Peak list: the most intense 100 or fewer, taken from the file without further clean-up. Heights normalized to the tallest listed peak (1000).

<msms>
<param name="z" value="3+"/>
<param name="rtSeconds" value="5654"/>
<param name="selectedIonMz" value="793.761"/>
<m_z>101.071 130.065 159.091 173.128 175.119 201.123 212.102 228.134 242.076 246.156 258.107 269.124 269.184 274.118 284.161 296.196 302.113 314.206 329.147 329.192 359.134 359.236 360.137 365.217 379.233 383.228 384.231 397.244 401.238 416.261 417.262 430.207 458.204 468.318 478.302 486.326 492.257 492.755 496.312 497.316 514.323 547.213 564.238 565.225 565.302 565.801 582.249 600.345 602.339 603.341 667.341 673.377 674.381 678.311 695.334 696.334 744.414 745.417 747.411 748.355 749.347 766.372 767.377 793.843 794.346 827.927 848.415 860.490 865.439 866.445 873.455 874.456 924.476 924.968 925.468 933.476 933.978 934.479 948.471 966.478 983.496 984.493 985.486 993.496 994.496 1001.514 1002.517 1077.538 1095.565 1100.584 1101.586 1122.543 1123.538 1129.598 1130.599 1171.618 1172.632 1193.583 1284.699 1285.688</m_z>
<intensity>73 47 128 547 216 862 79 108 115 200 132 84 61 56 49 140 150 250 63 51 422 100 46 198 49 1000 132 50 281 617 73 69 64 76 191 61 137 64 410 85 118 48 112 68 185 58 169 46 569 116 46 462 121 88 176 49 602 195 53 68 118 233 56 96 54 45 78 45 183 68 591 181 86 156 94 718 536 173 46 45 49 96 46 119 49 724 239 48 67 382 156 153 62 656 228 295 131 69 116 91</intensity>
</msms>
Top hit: TVISIPNGPSELAVQEAAWGLAR - confident, 99%
Elemental formula: C106H171N29O33
Intensity explained: 71%
Protein match: Fructose-bisphosphate aldolase (AXG93_4542s1060, A0A176W271)
Position in protein: 188-210
Protein's organism: Marchantia polymorpha
Order taken from the database: T1-V2, P6-N7, G8-E11
Peak labels:
383.228	b4-H2O
201.123	b2
1001.514	y9
933.476	y18²⁺
416.261	y4
744.414	y7
873.455	y8
602.339	y5
173.128	a2
933.978	y18²⁺ iso1
673.377	y6
496.312	b5-H2O
1100.584	y10
1171.618	y11
401.238	b4
314.206	b3
1002.517	y9 iso1
175.119	y1
246.156	y2
745.417	y7 iso1
874.456	y8 iso1
934.479	y18²⁺ iso2
582.249	internal PNGPSE
1101.586	y10 iso1
924.968	y18-NH3²⁺
296.196	b3-H2O
492.257	y9-H2O²⁺
258.107	internal QE
384.231	b4-H2O iso1
159.091	W immonium
674.381	y6 iso1
514.323	b5
603.341	y5 iso1
1284.699	y12
228.134	internal VQ
359.236	y3
984.493	y9-NH3
925.468	y18-NH3²⁺ iso1
924.476	y18-H2O²⁺
497.316	b5-H2O iso1
269.124	internal PNG
212.102	internal PN
417.262	y4 iso1
101.071	Q immonium
1095.565	b11
492.755	y9-H2O²⁺ iso1
458.204	internal EAAW
329.147	internal QEA
486.326	a5
983.496	y9-H2O
827.927	y16²⁺

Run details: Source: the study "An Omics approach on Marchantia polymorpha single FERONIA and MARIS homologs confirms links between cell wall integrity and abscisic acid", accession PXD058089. Sample from Marchantia polymorpha. Conditions of this sample: run type: fraction series; material: thallus with rhizoids; pooled conditions: Tak-1, Tak-2, Mpfer-1, Mpmri-1; extract: strong cation exchange fractionation; fraction: SCX fraction 7. Digested with trypsin. Fragmentation was carried out by HCD, with Q Exactive Plus as the instrument.